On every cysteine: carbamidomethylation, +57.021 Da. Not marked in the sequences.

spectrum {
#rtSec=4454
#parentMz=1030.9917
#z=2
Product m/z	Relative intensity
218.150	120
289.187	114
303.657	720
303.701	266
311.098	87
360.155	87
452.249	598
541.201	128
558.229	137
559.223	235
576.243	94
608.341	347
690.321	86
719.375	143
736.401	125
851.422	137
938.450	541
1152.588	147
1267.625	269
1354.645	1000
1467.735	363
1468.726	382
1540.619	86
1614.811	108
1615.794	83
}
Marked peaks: 218.150 y2 +AK, 289.187 y3 +A, 452.249 y4 +Y, 608.341 y6 +GV, 736.401 y7 +Q, 851.422 y8 +D, 938.450 y9 +S, 1152.588 y11 +TI, 1267.625 y12 +D, 1354.645 y13 +S, 1467.735 y14 +I, 1614.811 y15 +F, 360.155 b4, 719.375 y7-NH3, 576.243 b6-H2O, 690.321 b7-NH3
Candidate: TSNGSFISDTISDQGVYAAK, 99%
PTMs: none
Chemical formula: C88H137N23O34
Monoisotopic mass: 2059.9698 Da
Error: -0.5 ppm
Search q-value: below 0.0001
Protein: DNA topoisomerase 4 subunit A (parC, A0AAX1K3Q6)
Position in protein: 796-815
Protein's organism: Streptococcus mutans
Neutral mass: 2059.969 Da

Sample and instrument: Sample origin: Streptococcus mutans serotype C. Sample details: material: cytoplasmic membrane; medium: Terleckyj defined medium; genotype: wild type. enzyme=trypsin. Measured on Q Exactive HF.